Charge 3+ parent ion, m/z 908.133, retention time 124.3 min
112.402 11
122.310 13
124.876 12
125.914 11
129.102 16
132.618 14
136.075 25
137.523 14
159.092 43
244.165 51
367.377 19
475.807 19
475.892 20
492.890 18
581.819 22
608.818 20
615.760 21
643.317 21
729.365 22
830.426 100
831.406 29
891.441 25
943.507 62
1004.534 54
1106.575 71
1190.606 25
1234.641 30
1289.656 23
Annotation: 244.17 = y2 +PK; 729.37 = y7; 830.43 = y8 +T; 943.51 = y9 +I; 1106.58 = y10 +Y; 1234.64 = y11 +Q; 891.44 = b7; 1004.53 = b8 +L; 1190.61 = b9 +W; 1289.66 = b10 +V; 129.10 = y1-H2O; 608.82 = y11-H2O^2; 136.08 = imm Y; 159.09 = imm W
Top candidate: IKDYLEELWVQAQYITDAEGLPK
Estimated probability: 90%
PTMs: none
Molecular formula: C126H192N28O39
Explained intensity: 70%
Bond coverage: 10 of 22
Precursor neutral mass: 2721.377 Da
Order not fixed by the main ion series: I1-E7, Q11-A12, D17-L21, P22-K23

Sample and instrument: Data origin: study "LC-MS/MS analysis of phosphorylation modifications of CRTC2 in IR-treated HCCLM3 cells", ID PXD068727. The sample analysed here came from Homo sapiens. Sample details: strain: HCCLM3; material: cells; treatment: ionizing irradiation; extract: CRTC2 pull-down, tryptic digest. The peptides come from proteins digested with trypsin. Instrument: Orbitrap Eclipse, HCD.